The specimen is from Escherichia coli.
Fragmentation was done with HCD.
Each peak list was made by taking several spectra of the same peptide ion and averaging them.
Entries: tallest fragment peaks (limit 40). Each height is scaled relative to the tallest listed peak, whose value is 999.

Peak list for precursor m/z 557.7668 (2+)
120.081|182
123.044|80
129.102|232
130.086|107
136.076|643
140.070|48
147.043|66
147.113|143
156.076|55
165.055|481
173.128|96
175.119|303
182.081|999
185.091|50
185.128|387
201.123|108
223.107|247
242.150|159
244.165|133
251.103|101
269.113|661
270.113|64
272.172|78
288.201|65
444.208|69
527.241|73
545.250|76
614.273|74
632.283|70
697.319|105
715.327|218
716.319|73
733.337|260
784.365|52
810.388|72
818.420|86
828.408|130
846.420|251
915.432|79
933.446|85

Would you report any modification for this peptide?
None to report.

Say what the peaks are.
136.08 imm. Y, 173.13 int(LS-CO), 182.08 y1, 201.12 int(LS), 251.10 y2-H2O, 269.11 y2, 270.11 y2+i, 444.21 b4, 527.24 b5-H2O, 545.25 b5, 614.27 b6-H2O, 632.28 b6, 715.33 b7-H2O, 716.32 b7-NH3, 733.34 b7, 818.42 a8, 828.41 b8-H2O, 846.42 b8, 915.43 b9-H2O, 933.45 b9

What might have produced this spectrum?
KGEETSTLSY 99%